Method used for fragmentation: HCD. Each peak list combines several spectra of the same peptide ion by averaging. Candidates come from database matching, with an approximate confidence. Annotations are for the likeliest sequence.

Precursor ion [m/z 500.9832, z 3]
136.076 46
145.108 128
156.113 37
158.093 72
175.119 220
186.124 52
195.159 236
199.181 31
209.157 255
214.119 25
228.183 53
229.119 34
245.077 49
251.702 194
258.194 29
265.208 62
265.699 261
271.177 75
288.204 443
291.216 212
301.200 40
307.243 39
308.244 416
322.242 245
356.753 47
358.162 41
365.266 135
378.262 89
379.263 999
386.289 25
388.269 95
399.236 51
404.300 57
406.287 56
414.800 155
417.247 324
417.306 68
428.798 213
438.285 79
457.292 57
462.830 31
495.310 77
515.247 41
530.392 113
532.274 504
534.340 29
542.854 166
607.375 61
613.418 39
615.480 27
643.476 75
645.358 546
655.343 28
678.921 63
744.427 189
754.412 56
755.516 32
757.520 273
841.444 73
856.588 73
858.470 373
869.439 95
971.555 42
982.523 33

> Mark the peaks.
175.119 y1, 288.204 y2, 417.247 y3, 532.274 y4, 645.358 y5, 744.427 y6, 858.470 y7, 971.555 y8, 417.306 b1, 209.157 b1 2+, 530.392 b2, 265.699 b2 2+, 643.476 b3, 322.242 b3 2+, 757.520 b4, 379.263 b4 2+, 856.588 b5, 428.798 b5 2+, 542.854 b7 2+, 607.375 b8 2+, 158.093 y1-NH3, 271.177 y2-NH3, 399.236 y3-H2O, 515.247 y4-NH3, 841.444 y7-NH3, 534.340 b7-NH3 2+, 615.480 a3, 495.310 p-NH3 3+, 186.124 internal NV-CO, 214.119 internal NV, 229.119 internal ID, 245.077 internal DE, 358.162 internal IDE, 145.108 tag ion

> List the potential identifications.
[iTRAQ4plex]-K[iTRAQ4plex]LINVIDELR 0.99

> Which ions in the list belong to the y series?
y1, y2, y3, y4, y5, y6, y7 and y8.

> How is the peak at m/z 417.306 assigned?
The signal at m/z 417.306 corresponds to b1, namely the first residue (K), charge 1+.

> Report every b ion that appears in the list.
b1, b2, b3, b4, b5, b7 and b8.